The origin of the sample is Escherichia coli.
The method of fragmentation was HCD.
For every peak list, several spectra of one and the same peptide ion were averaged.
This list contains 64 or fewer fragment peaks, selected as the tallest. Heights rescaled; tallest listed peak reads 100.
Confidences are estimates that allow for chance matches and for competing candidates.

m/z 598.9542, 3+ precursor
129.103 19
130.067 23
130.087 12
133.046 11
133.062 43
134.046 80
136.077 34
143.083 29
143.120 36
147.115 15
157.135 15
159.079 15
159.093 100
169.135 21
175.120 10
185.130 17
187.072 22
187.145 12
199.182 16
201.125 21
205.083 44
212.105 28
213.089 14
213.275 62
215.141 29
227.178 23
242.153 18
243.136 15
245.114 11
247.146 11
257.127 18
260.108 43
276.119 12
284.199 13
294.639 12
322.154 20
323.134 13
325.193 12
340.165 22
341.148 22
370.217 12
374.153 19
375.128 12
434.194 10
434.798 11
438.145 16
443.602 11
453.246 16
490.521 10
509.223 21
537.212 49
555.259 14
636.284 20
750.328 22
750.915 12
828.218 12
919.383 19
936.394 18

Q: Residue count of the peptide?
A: The peptide is 15 residues long.

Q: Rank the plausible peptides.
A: VC(cam)NYVNWIQQTIAAN(deam)
Est. probability: 0.99

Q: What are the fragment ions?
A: 133.046 (imm. C(cam)) | 134.046 (y1) | 136.077 (imm. Y) | 159.093 (imm. W) | 187.072 (y2-18) | 205.083 (y2) | 260.108 (b2) | 276.119 (y3) | 370.217 (int. IQQ) | 374.153 (b3) | 438.145 (int. C(cam)NY) | 509.223 (a4) | 537.212 (b4) | 636.284 (b5) | 750.328 (b6) | 919.383 (b7-17) | 936.394 (b7)

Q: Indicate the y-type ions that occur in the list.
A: y1, y2 and y3.

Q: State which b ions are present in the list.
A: b2, b3, b4, b5, b6 and b7.

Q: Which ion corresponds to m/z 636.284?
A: m/z 636.284 represents b5, namely the first 5 residues (VCNYV), charge 1+.